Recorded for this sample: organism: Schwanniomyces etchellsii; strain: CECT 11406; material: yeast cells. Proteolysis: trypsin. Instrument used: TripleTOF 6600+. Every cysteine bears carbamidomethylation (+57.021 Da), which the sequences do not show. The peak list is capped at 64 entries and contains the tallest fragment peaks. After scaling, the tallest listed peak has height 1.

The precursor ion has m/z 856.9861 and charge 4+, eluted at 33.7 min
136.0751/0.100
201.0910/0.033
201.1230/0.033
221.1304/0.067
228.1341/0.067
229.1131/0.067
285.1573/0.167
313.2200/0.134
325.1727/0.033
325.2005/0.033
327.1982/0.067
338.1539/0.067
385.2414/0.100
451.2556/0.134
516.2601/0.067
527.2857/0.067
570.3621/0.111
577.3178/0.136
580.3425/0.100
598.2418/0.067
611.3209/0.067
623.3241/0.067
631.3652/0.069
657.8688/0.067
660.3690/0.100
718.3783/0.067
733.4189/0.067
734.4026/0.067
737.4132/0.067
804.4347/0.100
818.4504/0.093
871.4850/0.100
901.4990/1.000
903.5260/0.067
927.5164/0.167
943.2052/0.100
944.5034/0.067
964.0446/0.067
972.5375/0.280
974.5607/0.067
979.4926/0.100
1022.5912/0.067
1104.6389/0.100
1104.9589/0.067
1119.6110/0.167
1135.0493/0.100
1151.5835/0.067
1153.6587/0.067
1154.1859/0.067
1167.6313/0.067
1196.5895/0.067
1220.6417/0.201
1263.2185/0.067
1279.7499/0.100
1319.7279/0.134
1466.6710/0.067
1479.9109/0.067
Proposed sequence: IGGIGTVPVGRVETGIIKAGMVVTFAPAGVTTEVK (fairly confident, 90%)
Modifications: none
Elemental formula: C154H262N40O45S
Precursor mass error: -0.3 ppm
Bond coverage: 11 of 34
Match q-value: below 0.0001
Neutral mass: 3423.915 Da
Stretches of unproven order: I4-V7, P8-V22, G29-V30, T31-K35
Fragment matches: 901.4990 is y9; 972.5375 is y10; 1220.6417 is y12; 285.1573 is internal-GGIG; 1119.6110 is y11; 577.3178 is y5; 451.2556 is y9^2+; 1319.7279 is y13; 580.3425 is b7-18; 660.3690 is y13^2+; 804.4347 is y8; 943.2052 is y28^3+; 1104.6389 is y34^3+; 228.1341 is b3; 527.2857 is internal-PAGVTT; 733.4189 is y7; 1153.6587 is b24^2+; 201.1230 is internal-TV